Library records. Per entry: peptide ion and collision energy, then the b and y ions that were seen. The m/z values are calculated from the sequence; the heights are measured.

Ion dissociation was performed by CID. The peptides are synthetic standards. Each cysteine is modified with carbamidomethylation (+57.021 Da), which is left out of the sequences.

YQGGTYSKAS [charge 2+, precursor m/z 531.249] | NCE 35
[177.087, 1] "y2"
[292.129, 43] "b2"
[305.182, 2] "y3"
[349.151, 5] "b3"
[392.214, 7] "y4"
[406.172, 2] "b4"
[443.209, 4] "b8(2+)"
[449.717, 3] "y9(2+)"
[478.727, 33] "b9(2+)"
[507.220, 4] "b5"
[555.277, 8] "y5"
[656.325, 4] "y6"
[670.283, 2] "b6"
[713.346, 8] "y7"
[757.315, 3] "b7"
[770.368, 100] "y8"
[885.410, 10] "b8"
[898.427, 1] "y9"
[956.447, 5] "b9"

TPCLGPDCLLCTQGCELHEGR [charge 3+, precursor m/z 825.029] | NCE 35
[359.138, 4] "b3"
[361.183, 5] "y3"
[472.222, 9] "b4"
[479.214, 3] "y8(2+)"
[498.242, 11] "y4"
[529.244, 4] "b5"
[543.243, 2] "y9(2+)"
[593.767, 4] "y10(2+)"
[611.326, 5] "y5"
[626.297, 1] "b6"
[673.782, 8] "y11(2+)"
[730.324, 5] "y12(2+)"
[740.369, 5] "y6"
[741.324, 7] "b7"
[786.867, 5] "y13(2+)"
[866.882, 10] "y14(2+)"
[900.399, 3] "y7"
[901.354, 5] "b8"
[924.395, 4] "y15(2+)"
[957.421, 13] "y8"
[972.922, 46] "y16(2+)"
[1001.432, 100] "y17(2+)"
[1014.438, 5] "b9"
[1056.952, 2] "b18(2+)"
[1057.974, 15] "y18(2+)"
[1085.479, 3] "y9"
[1121.473, 11] "b19(2+)"
[1127.522, 6] "b10"
[1137.990, 21] "y19(2+)"
[1186.527, 6] "y10"
[1287.553, 2] "b11"
[1346.558, 6] "y11"
[1516.659, 1] "b13"

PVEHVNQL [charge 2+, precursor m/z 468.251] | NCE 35
[197.128, 6] "b2"
[260.160, 5] "y2"
[326.171, 3] "b3"
[338.674, 12] "b6(2+)"
[374.203, 9] "y3"
[402.704, 100] "b7(2+)"
[562.298, 19] "b5"
[610.331, 2] "y5"
[676.341, 16] "b6"
[739.373, 6] "y6"
[804.400, 16] "b7"
[838.442, 1] "y7"

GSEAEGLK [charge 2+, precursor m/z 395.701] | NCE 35
[145.061, 30] "b2"
[147.113, 19] "y1"
[259.153, 4] "y5(2+)"
[260.197, 7] "y2"
[274.103, 7] "b3"
[317.218, 33] "y3"
[323.674, 26] "y6(2+)"
[345.140, 15] "b4"
[367.190, 70] "y7(2+)"
[446.261, 22] "y4"
[474.183, 7] "b5"
[517.298, 78] "y5"
[531.205, 7] "b6"
[644.289, 22] "b7"
[646.341, 100] "y6"

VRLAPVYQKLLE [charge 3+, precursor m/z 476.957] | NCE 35
[148.060, 7] "y1"
[261.145, 6] "y2"
[269.179, 18] "b5(2+)"
[315.695, 4] "y5(2+)"
[318.713, 13] "b6(2+)"
[374.229, 2] "y3"
[397.226, 35] "y6(2+)"
[400.245, 22] "b7(2+)"
[440.298, 8] "b4"
[446.761, 2] "y7(2+)"
[464.274, 6] "b8(2+)"
[495.287, 3] "y8(2+)"
[502.324, 10] "y4"
[528.322, 4] "b9(2+)"
[537.351, 3] "b5"
[584.864, 25] "b10(2+)"
[587.348, 1] "y10(2+)"
[630.382, 19] "y5"
[636.419, 24] "b6"
[641.406, 100] "b11(2+)"
[793.445, 17] "y6"
[799.482, 3] "b7"
[927.541, 2] "b8"

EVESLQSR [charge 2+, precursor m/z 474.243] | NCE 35
[175.119, 5] "y1"
[229.118, 8] "b2"
[262.151, 66] "y2"
[358.161, 3] "b3"
[360.188, 18] "y6(2+)"
[390.210, 100] "y3"
[409.722, 17] "y7(2+)"
[503.294, 32] "y4"
[558.277, 3] "b5"
[590.326, 57] "y5"
[686.336, 2] "b6"
[719.368, 30] "y6"

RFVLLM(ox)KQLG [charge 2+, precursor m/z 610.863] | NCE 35
[304.177, 3] "b2"
[317.182, 7] "y3"
[353.202, 5] "y6(2+)"
[388.728, 3] "b6(2+)"
[403.245, 20] "b3"
[445.277, 12] "y4"
[452.775, 10] "b7(2+)"
[459.278, 2] "y8(2+)"
[516.329, 100] "b4"
[532.812, 11] "y9(2+)"
[573.347, 71] "b9(2+)"
[592.312, 14] "y5"
[629.413, 56] "b5"
[705.396, 8] "y6"
[776.449, 61] "b6"
[818.480, 13] "y7"
[904.544, 87] "b7"
[917.549, 1] "y8"
[1032.602, 4] "b8"
[1064.617, 1] "y9"

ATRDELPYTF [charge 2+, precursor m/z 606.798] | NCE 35
[267.134, 15] "y2"
[392.203, 2] "b7(2+)"
[430.197, 1] "y3"
[473.735, 3] "b8(2+)"
[524.259, 100] "b9(2+)"
[527.250, 66] "y4"
[573.263, 3] "b5"
[640.334, 3] "y5"
[686.347, 94] "b6"
[783.400, 2] "b7"
[946.463, 28] "b8"
[1047.510, 9] "b9"

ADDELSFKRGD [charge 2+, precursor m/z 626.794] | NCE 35
[302.098, 6] "b3"
[311.669, 2] "y5(2+)"
[347.167, 11] "y3"
[355.185, 3] "y6(2+)"
[411.727, 9] "y7(2+)"
[431.141, 9] "b4"
[475.262, 12] "y4"
[476.248, 40] "y8(2+)"
[531.764, 10] "b9(2+)"
[533.762, 100] "y9(2+)"
[544.225, 6] "b5"
[560.275, 4] "b10(2+)"
[591.275, 9] "y10(2+)"
[622.331, 1] "y5"
[709.363, 54] "y6"
[778.325, 2] "b7"
[822.447, 24] "y7"
[951.489, 3] "y8"
[1066.516, 3] "y9"

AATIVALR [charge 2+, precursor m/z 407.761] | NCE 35
[143.081, 14] "b2"
[288.203, 14] "y2"
[336.724, 71] "y6(2+)"
[357.213, 43] "b4"
[359.240, 57] "y3"
[456.282, 29] "b5"
[458.309, 100] "y4"
[527.319, 14] "b6"
[571.393, 29] "y5"
[672.440, 43] "y6"

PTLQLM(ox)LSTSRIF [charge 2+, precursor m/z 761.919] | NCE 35
[279.170, 2] "y2"
[312.192, 1] "b3"
[435.271, 7] "y3"
[440.250, 7] "b4"
[522.303, 10] "y4"
[553.334, 6] "b5"
[606.326, 3] "y10(2+)"
[623.351, 98] "y5"
[662.868, 7] "y11(2+)"
[679.379, 100] "b12(2+)"
[700.370, 8] "b6"
[710.383, 24] "y6"
[713.392, 4] "y12(2+)"
[813.454, 7] "b7"
[823.467, 17] "y7"
[900.486, 7] "b8"
[970.503, 18] "y8"
[1001.534, 3] "b9"
[1083.587, 18] "y9"
[1088.566, 2] "b10"
[1211.645, 9] "y10"
[1244.667, 5] "b11"
[1324.729, 6] "y11"

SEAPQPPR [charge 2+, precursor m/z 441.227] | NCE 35
[175.119, 3] "y1"
[217.082, 64] "b2"
[272.172, 3] "y2"
[288.119, 49] "b3"
[297.672, 95] "y5(2+)"
[333.190, 80] "y6(2+)"
[369.224, 66] "y3"
[385.172, 3] "b4"
[397.711, 1] "y7(2+)"
[497.283, 4] "y4"
[513.230, 31] "b5"
[594.336, 100] "y5"
[610.283, 1] "b6"
[665.373, 71] "y6"
[707.336, 2] "b7"

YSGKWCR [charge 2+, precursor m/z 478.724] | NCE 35
[175.119, 10] "y1"
[251.103, 12] "b2"
[308.124, 2] "b3"
[325.166, 14] "y4(2+)"
[335.150, 18] "y2"
[353.676, 78] "y5(2+)"
[391.668, 2] "b6(2+)"
[397.192, 100] "y6(2+)"
[436.219, 14] "b4"
[521.229, 97] "y3"
[622.298, 6] "b5"
[649.324, 12] "y4"
[706.345, 60] "y5"
[782.329, 7] "b6"
[793.377, 16] "y6"

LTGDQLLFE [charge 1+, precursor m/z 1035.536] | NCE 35
[387.187, 5] "b4"
[515.246, 11] "b5"
[521.297, 2] "y4"
[628.330, 40] "b6"
[649.356, 5] "y5"
[741.414, 71] "b7"
[821.404, 4] "y7"
[888.483, 100] "b8"
[922.452, 2] "y8"